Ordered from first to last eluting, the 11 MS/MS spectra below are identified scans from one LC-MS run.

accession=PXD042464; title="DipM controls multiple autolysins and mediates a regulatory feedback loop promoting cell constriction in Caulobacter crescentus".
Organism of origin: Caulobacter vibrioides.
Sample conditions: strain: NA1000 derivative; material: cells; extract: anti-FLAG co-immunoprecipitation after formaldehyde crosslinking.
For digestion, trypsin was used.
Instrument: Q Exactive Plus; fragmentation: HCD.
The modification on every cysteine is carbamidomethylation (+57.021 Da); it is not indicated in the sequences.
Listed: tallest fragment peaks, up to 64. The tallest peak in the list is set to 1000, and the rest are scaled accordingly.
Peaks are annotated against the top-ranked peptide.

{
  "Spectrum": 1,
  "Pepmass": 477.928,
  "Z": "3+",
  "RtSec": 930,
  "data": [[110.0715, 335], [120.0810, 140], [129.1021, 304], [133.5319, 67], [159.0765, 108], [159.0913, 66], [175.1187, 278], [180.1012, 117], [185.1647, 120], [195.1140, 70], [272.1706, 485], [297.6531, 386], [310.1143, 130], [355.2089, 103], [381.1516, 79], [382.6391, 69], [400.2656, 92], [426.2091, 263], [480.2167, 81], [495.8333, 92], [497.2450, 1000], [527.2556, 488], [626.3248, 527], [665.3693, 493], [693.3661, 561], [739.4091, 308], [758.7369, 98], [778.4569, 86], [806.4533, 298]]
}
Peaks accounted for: y3+ +HAK 355.21, y5+ +GD 527.26, y6+ +V 626.32, y7+ +L 739.41, b4+ 426.21, b5+ +A 497.25, b6++ +P 297.65, b7+ +V 693.37, b8+ +L 806.45, y1-H2O+ 129.10, b5-NH3+ 480.22, a7+ 665.37, a8+ 778.46, GDH internal 310.11, GDHA internal 381.15, immonium H 110.07
Possible identities:
  RPGDAPVLVGDHAK (prob. 0.99)
PTMs: none | Monoisotopic mass: 1430.7630 Da | Matched intensity: 75% | Source protein: UDP-glucose 4-epimerase (CCNA_00090, A0A0H3C4G6) | Organism: Caulobacter vibrioides | Residues whose order the peaks leave open: R1-D4, G10-D11, H12-K14

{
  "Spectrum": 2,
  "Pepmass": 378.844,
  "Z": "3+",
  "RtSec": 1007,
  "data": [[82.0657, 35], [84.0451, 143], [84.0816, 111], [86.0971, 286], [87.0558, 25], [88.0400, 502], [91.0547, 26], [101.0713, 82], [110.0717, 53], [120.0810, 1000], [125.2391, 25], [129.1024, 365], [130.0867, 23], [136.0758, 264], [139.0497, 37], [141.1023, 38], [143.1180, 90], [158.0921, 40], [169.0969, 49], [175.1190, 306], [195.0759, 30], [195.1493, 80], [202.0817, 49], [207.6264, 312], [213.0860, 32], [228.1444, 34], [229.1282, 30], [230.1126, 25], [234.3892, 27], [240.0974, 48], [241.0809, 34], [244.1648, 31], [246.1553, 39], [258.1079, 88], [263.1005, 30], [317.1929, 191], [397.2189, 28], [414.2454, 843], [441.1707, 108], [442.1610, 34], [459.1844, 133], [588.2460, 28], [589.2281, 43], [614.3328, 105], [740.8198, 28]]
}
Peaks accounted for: y1+ +R 175.12, y2+ +A 246.16, y3+ +A 317.19, y4+ +P 414.25, y4++ 207.63, b2+ +QE 258.11, b4+ +SN 459.18, y1-NH3+ 158.09, y2-H2O+ 228.14, y2-NH3+ 229.13, y4-NH3+ 397.22, b2-H2O+ 240.10, b2-NH3+ 241.08, b4-H2O+ 441.17, b4-NH3+ 442.16, b5-H2O+ 588.25, b5-NH3+ 589.23, a1+ 101.07, a2+ 230.11, PA-CO internal 141.10, PA internal 169.10, SN internal 202.08, DP internal 213.09, FD internal 263.10, immonium E-H2O 84.05, immonium N 87.06, immonium D 88.04, immonium F 120.08
Possible identities:
  QESNFDPAAR (prob. 0.99)
PTMs: none | Monoisotopic mass: 1133.5102 Da | Matched intensity: 73% | Source protein: Soluble lytic murein transglycosylase SdpA (sdpA, A0A0H3C7P1) | Organism: Caulobacter vibrioides | Residues whose order the peaks leave open: Q1-E2, S3-N4, F5-D6

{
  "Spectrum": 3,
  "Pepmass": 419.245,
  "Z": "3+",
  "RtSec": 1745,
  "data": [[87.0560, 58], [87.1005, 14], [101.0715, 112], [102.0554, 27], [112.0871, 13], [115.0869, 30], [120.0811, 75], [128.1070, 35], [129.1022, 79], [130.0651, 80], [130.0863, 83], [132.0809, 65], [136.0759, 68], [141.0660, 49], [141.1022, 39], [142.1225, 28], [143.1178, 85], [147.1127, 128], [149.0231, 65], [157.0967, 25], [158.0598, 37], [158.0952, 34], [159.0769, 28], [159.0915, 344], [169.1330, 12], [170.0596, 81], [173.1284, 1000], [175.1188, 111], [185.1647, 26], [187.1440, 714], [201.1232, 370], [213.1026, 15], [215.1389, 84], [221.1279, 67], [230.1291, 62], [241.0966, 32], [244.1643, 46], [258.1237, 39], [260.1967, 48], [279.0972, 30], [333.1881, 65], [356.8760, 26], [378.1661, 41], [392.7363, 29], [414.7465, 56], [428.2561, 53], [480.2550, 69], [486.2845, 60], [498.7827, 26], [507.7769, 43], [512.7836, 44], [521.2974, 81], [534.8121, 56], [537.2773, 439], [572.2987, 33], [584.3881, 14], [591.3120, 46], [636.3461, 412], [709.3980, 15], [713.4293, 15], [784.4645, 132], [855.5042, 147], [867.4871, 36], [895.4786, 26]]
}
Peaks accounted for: y1+ +K 147.11, y2+ +I 260.20, y5+ +RPA 584.39, y6+ +E 713.43, y7+ +A 784.46, y7++ 392.74, y8+ +A 855.50, y8++ 428.26, y9++ +W 521.30, b2+ +TL 215.14, y1-H2O+ 129.10, y1-NH3+ 130.09, y9-NH3++ 512.78, a2+ 187.14, immonium E 102.06, immonium R-NH3 112.09, immonium W 159.09
Possible identities:
  TLWAAERPAIK (prob. 0.99)
PTMs: none | Monoisotopic mass: 1254.7085 Da | Matched intensity: 32% | Source protein: Cytochrome c family protein (CCNA_00593, A0A0H3C5U3) | Organism: Caulobacter vibrioides | Residues whose order the peaks leave open: T1-L2, R7-A9
Further peaks fit a co-eluting peptide: SLVGFGTR, 2+, precursor 418.74. Ions: y1+ 175.12, b2+ 201.12, y3+ 333.19, y4+ 480.26, y5+ 537.28, y6+ 636.35

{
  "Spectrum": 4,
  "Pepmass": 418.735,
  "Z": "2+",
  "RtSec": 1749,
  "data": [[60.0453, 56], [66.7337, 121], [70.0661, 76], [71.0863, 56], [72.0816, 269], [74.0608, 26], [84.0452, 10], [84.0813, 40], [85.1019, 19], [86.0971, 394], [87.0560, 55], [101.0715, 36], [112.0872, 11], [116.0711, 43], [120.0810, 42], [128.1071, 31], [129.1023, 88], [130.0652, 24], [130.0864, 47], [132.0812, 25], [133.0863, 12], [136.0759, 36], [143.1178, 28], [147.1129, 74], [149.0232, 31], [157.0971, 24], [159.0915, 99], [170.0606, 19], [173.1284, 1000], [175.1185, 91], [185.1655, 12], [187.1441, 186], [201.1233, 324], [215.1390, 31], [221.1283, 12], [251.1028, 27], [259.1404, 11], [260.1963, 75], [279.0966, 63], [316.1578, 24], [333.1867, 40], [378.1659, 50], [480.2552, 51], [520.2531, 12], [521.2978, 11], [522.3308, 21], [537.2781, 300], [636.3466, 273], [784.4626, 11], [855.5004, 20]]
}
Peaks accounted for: y1+ +R 175.12, y3+ +GT 333.19, y4+ +F 480.26, y5+ +G 537.28, y6+ +V 636.35, b2+ +SL 201.12, y2-NH3+ 259.14, y3-NH3+ 316.16, y5-NH3+ 520.25, a1+ 60.05, a2+ 173.13, VG-CO internal 129.10, VG internal 157.10, immonium V 72.08, immonium T 74.06, immonium L/I 86.10, immonium R-NH3 112.09, immonium F 120.08
Possible identities:
  SLVGFGTR (prob. 0.99)
PTMs: none | Monoisotopic mass: 835.4552 Da | Matched intensity: 68% | Source protein: M28 Zn-Peptidase (CCNA_00933, A0A0H3C4Z2) | Organism: Caulobacter vibrioides | Residues whose order the peaks leave open: S1-L2, G6-T7

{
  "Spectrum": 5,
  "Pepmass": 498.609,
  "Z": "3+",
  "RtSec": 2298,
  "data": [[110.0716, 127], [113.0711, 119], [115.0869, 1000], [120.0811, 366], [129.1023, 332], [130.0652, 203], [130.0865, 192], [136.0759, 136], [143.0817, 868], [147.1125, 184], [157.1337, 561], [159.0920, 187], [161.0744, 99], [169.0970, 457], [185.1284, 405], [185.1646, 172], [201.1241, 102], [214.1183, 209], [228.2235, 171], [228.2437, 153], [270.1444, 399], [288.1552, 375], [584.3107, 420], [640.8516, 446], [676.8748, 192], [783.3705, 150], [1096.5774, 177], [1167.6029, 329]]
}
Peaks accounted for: y1+ +K 147.11, y9+ 1096.58, y10++ +A 584.31, y11++ +L 640.85, b2+ +AA 143.08, b3+ +A 214.12, y1-H2O+ 129.10, y1-NH3+ 130.09, a2+ 115.09, AL-CO internal 157.13, AL internal 185.13, immonium F 120.08, immonium Y 136.08
Possible identities:
  AAALADTFRPYGIK (prob. 0.90)
PTMs: none | Monoisotopic mass: 1492.8038 Da | Matched intensity: 62% | Source protein: Xylan alpha-1,2-glucuronidase (CCNA_02902, A0A0H3CDD7) | Organism: Caulobacter vibrioides | Residues whose order the peaks leave open: D6-I13

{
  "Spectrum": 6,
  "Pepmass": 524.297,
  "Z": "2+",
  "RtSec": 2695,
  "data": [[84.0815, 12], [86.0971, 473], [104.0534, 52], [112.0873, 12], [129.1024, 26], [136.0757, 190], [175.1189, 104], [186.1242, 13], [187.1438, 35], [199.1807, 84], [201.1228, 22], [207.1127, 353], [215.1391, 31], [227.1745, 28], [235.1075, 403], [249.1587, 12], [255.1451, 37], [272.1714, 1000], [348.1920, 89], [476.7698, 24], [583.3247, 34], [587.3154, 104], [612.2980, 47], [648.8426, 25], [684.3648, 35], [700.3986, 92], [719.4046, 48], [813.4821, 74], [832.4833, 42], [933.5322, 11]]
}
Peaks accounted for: y1+ +R 175.12, y2+ +P 272.17, y5+ +SLD 587.32, y6+ +L 700.40, y7+ +L 813.48, b2+ +AY 235.11, b3+ +L 348.19, y2-NH3+ 255.15, a2+ 207.11, LL-CO internal 199.18, LS internal 201.12, LL internal 227.17, immonium L/I 86.10, immonium R-NH3 112.09, immonium Y 136.08
Possible identities:
  AYLLSLDPR (prob. 0.99)
PTMs: none | Monoisotopic mass: 1046.5760 Da | Matched intensity: 87% | Source protein: Cytochrome c family protein (CCNA_03065, A0A0H3CC63) | Organism: Caulobacter vibrioides | Residues whose order the peaks leave open: A1-Y2, S5-D7

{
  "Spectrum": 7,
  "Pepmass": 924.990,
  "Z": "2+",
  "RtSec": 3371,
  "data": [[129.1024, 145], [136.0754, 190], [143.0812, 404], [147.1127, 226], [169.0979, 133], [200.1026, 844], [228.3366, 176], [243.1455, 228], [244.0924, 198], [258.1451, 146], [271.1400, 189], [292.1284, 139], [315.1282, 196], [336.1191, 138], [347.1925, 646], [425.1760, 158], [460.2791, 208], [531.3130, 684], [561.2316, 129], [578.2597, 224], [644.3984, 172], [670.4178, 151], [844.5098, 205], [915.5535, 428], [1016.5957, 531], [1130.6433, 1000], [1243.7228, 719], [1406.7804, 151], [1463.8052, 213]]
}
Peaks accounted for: y1+ +K 147.11, y3+ +AE 347.19, y4+ +I 460.28, y5+ +A 531.31, y6+ +I 644.40, y8+ +TV 844.51, y9+ +A 915.55, y10+ +T 1016.60, y11+ +N 1130.64, y12+ +L 1243.72, y13+ +Y 1406.78, y14+ +G 1463.81, b2+ +AA 143.08, b3+ +G 200.10, b4+ +A 271.14, y1-H2O+ 129.10, y2-H2O+ 258.15, b6-H2O+ 425.18, a4+ 243.15, GAD internal 244.09, AGAD internal 315.13, DGY internal 336.12, immonium Y 136.08
Possible identities:
  AAGADGYLNTATVIAIAEK (prob. 0.99)
PTMs: none | Monoisotopic mass: 1847.9629 Da | Matched intensity: 89% | Source protein: Methyltransferase (CCNA_02340, A0A0H3CA74) | Organism: Caulobacter vibrioides | Residues whose order the peaks leave open: T12-V13, A17-E18

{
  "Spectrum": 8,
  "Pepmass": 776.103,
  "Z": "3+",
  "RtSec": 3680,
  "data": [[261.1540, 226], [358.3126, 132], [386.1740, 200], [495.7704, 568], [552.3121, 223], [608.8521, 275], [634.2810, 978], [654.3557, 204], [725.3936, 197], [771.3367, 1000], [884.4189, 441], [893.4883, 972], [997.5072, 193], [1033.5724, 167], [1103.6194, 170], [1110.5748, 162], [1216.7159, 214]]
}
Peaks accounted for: y3+ +GGK 261.15, y8+ 634.28, y9+ +H 771.34, y9++ 386.17, y10+ +L 884.42, y11+ +L 997.51, y12+ +I 1110.57, b6+ 654.36, b7+ +A 725.39, b9+ +PA 893.49, b10++ +P 495.77, b11+ +L 1103.62, b11++ 552.31, b12+ +L 1216.72, b12++ 608.85, b21++ 1033.57
Possible identities:
  RPAITDAPAPLLILLHGSGGDGGK (prob. 0.90)
PTMs: none | Monoisotopic mass: 2325.2805 Da | Matched intensity: 98% | Source protein: Poly(3-hydroxyalkanoate) depolymerase (CCNA_00890, A0A0H3C6K1) | Organism: Caulobacter vibrioides | Residues whose order the peaks leave open: R1-D6, P8-A9, G17-D21, G22-K24

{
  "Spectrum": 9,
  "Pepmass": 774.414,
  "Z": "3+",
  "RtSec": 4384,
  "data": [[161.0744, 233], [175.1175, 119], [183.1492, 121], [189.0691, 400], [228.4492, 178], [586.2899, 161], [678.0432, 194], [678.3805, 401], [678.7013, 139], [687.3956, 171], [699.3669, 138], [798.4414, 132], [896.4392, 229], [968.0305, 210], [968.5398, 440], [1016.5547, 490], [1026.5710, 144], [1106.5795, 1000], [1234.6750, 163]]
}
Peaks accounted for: y1+ +R 175.12, y8+ 896.44, y10+ +PL 1106.58, y11+ +K 1234.68, y17++ 968.03, y18++ +P 1016.55, y18+++ 678.04, b2+ +GM 189.07, a2+ 161.07, PPDYLL internal 699.37, y18+++ iso1 678.38, y17++ iso1 968.54
Possible identities:
  GMTPPDYLLVKPLSSFAESLR (prob. 0.90)
PTMs: none | Monoisotopic mass: 2320.2137 Da | Matched intensity: 79% | Source protein: non-specific protein-tyrosine kinase (CCNA_00163, A0A0H3C4L4) | Organism: Caulobacter vibrioides | Residues whose order the peaks leave open: G1-M2, P5-V10, P12-L13, S14-L20

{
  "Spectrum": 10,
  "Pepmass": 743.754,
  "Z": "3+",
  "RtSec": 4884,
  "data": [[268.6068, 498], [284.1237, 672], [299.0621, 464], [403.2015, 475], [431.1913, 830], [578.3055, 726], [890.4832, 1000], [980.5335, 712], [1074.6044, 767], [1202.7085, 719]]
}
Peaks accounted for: y4+ 578.31, y7+ +AQL 890.48, y9+ +AI 1074.60, y10+ +K 1202.71, y17++ 980.53, PAD internal 284.12, PADF internal 431.19
Possible identities:
  GVIPADFIVDKAIAQLQQFR (prob. 0.90)
PTMs: none | Monoisotopic mass: 2228.2317 Da | Matched intensity: 79% | Source protein: DUF885 domain-containing protein (CCNA_03148, A0A0H3CAV8) | Organism: Caulobacter vibrioides | Residues whose order the peaks leave open: G1-I3, P4-D10, A12-I13, A14-L16, Q17-R20

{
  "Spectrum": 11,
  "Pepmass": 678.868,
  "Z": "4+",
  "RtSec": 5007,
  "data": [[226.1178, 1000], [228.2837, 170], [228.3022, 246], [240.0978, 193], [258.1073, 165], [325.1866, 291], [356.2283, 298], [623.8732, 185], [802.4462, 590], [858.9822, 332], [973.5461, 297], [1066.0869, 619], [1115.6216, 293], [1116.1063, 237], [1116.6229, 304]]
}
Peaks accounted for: y6++ 356.23, y10++ 623.87, y13++ +EEV 802.45, y14++ +L 858.98, y17++ +WDI 1066.09, y18++ +V 1115.62, b2+ +EQ 258.11, y9-NH3+ 1116.62, b2-H2O+ 240.10, QP internal 226.12, PQV internal 325.19
Possible identities:
  EQPQVWDILEEVIREHPVLLNR (prob. 0.90)
PTMs: none | Monoisotopic mass: 2711.4395 Da | Matched intensity: 82% | Source protein: DNA-directed RNA polymerase subunit beta' (rpoC, Q9AAU1) | Organism: Caulobacter vibrioides | Residues whose order the peaks leave open: E1-Q2, P3-Q4, W6-I8, E10-V12, I13-H16, P17-R22